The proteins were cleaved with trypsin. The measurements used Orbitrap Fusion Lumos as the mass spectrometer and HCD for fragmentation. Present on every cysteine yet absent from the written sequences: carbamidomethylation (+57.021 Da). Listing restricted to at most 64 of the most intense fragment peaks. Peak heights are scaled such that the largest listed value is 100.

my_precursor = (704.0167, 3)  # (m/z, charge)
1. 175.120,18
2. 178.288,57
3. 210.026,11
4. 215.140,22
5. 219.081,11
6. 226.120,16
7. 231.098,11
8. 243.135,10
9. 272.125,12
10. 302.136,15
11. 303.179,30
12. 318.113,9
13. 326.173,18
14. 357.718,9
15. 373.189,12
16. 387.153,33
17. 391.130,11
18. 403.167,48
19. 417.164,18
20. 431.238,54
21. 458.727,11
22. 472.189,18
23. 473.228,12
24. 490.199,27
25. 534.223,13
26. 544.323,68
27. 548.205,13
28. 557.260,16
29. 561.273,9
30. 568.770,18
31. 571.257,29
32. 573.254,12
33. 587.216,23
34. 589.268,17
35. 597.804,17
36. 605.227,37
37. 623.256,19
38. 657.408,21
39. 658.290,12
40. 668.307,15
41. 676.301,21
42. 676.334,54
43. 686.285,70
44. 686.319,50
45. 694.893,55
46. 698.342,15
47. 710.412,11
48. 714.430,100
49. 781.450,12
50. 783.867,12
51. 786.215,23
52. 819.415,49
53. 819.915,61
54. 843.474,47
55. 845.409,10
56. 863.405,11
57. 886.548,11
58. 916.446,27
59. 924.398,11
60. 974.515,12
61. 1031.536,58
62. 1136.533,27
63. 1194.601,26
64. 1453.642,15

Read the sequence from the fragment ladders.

In neutral form, the 3+ precursor at m/z 704.0167 has a mass of 2109.028 Da.

y series (read from the C-terminus; start 19.018, water plus a proton):
y1 175.120: +156.102 = R
y2 303.179: +128.059 = Q
y3 431.238: +128.059 = Q
y4 544.323: +113.085 = L/I
y5 657.408: +113.085 = L/I
y6 714.430: +57.022 = G
y7 843.474: +129.044 = E
y8 974.515: +131.041 = M
y9 1031.536: +57.021 = G
y10 1194.601: +163.065 = Y
MH+ exceeds the last y ion by 915.43, corresponding to a gap of unknown composition

The b ions, taken from the N-terminus, build up from a proton (1.007):
b2 243.135: +242.128 = tentatively E + L/I, or K + N, order unknown
b4 473.228: +230.093 = tentatively E + T, or M + V, order unknown
b6 698.342: +225.114 = tentatively P + Q, order unknown
b7 845.409: +147.067 = F
b8 916.446: +71.037 = A
b10 1136.533: +220.087 = tentatively G + Y, order unknown
b 1453.642: +317.109 = tentatively M + W, order unknown

That gives [242.128 Da][230.093 Da][225.114 Da]FAYGMEGLLQQR; these steps do not settle the rest. Any L could be I.

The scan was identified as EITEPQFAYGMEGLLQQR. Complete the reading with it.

EI accounts for the 242.128 gap (calc. 242.127).
TE accounts for the 230.093 gap (calc. 230.090).
PQ accounts for the 225.114 gap (calc. 225.111).
Whole peptide: calculated 2109.020 Da, measured 2109.028.

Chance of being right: 99%
Matched peaks:
175.120 → y1+
215.140 → a2+
226.120 → internal PQ
231.098 → internal TE
243.135 → b2+
303.179 → y2+
318.113 → internal GME
326.173 → b3-H2O+
357.718 → y6++
373.189 → internal PQF
431.238 → y3+
473.228 → b4+
544.323 → y4+
597.804 → y10++
657.408 → y5+
698.342 → b6+
714.430 → y6+
819.415 → y14++
819.915 → y14++ 13C
843.474 → y7+
845.409 → b7+
916.446 → b8+
974.515 → y8+
1031.536 → y9+
1136.533 → b10+
1194.601 → y10+
1453.642 → b13+